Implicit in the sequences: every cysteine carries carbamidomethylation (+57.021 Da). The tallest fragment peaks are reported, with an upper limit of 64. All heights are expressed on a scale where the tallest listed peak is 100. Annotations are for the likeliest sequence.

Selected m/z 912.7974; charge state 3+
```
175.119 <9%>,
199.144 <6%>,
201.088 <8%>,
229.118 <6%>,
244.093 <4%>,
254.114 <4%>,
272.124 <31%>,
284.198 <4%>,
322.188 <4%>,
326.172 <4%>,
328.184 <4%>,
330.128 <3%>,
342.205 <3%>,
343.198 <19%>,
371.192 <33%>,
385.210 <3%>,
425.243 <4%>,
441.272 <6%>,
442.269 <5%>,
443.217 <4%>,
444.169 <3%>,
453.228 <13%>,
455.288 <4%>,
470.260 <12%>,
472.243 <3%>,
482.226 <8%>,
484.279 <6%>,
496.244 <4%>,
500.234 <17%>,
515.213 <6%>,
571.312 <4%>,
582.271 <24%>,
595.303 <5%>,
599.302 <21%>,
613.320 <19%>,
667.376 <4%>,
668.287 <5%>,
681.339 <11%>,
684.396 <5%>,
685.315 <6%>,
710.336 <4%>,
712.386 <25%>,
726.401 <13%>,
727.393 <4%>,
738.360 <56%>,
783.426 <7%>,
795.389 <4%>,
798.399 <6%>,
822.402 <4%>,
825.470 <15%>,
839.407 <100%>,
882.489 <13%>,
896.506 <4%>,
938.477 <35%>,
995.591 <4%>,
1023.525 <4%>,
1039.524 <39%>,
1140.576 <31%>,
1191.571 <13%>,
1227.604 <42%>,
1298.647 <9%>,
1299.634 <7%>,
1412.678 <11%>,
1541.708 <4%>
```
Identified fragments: {"175.119": "y1 +R", "322.188": "y2 +F", "453.228": "y3 +M", "582.271": "y4 +E", "681.339": "y5 +V", "738.360": "y6 +G", "839.407": "y7 +T", "938.477": "y8 +V", "1039.524": "y9 +T", "1140.576": "y10 +T", "1227.604": "y11 +S", "1298.647": "y12 +A", "1412.678": "y13 +N", "272.124": "b3 +VGD", "371.192": "b4 +V", "470.260": "b5 +V", "599.302": "b6 +E", "712.386": "b7 +I", "825.470": "b8 +I", "882.489": "b9 +G", "254.114": "b3-H2O", "343.198": "a4", "442.269": "a5", "571.312": "a6", "684.396": "a7", "199.144": "int VV", "201.088": "int AE", "229.118": "int VE", "244.093": "int EN", "284.198": "int IIG", "328.184": "int VVE", "330.128": "int AEE", "342.205": "int VEI", "441.272": "int VVEI", "443.217": "int DVVE", "444.169": "int AEEN", "455.288": "int VEII"}
Best candidate: VGDVVEIIGLAEENASTTVTGVEMFR (99%)
Theoretical neutral mass: 2735.3688 Da
Intensity explained: 78%
Residues the ladder does not order: V1-D3, L10-E13

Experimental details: The protease here was trypsin. The measurements used Q Exactive HF as the mass spectrometer and HCD for fragmentation.